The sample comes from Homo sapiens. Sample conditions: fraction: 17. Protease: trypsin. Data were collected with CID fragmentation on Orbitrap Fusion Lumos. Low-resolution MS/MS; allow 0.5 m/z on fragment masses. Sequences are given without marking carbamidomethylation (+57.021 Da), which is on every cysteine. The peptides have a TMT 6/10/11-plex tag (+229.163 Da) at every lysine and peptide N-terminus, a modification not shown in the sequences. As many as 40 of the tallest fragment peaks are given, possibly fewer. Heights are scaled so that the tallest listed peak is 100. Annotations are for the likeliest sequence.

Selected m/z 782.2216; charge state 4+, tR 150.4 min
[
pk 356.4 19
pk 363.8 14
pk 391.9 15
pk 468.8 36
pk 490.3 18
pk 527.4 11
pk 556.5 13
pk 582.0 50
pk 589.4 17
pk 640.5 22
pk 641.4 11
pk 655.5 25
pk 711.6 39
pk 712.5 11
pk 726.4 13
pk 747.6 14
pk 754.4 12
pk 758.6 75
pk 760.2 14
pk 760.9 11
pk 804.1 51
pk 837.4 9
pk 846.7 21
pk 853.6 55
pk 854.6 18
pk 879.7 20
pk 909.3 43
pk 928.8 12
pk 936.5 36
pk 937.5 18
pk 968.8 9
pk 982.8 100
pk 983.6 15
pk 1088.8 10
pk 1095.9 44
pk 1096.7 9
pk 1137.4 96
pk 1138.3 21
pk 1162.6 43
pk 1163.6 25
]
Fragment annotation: 490.3 y4, 589.4 y5 +V, 726.4 y6 +H, 363.8 y6++, 936.5 y8 +PL, 468.8 y8++, 1162.6 y10 +PE, 582.0 y10++, 655.5 y11++ +F, 760.9 y13++ +PL, 1088.8 y17++, 1137.4 y18++ +P, 758.6 y18+++, 527.4 b3 +AII, 640.5 b4 +L, 711.6 b5 +A, 356.4 b5++, 391.9 b6++ +A, 853.6 b7 +A, 747.6 b11++, 804.1 b12++ +L, 909.3 b14++ +PL, 982.8 b15++ +F, 1095.9 b17++ +PE, 846.7 b20+++ +PLH, 879.7 b21+++ +V, 928.8 b22+++ +F, 641.4 b4 iso1, 712.5 b5 iso1, 854.6 b7 iso1, 937.5 y8 iso1, 1163.6 y10 iso1
Interpretation: AIILAAAPGEKLPLFPEPLHVFAPR
Probability: 99%
Molecular formula: C145[13C]8H243N33[15N]2O34 | Precursor mass error: +0.1 ppm | Share of listed intensity explained: 91% | Cleavages seen: 15 of 24 | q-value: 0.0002 | Taxon: Homo sapiens | Measured neutral mass: 3124.857 Da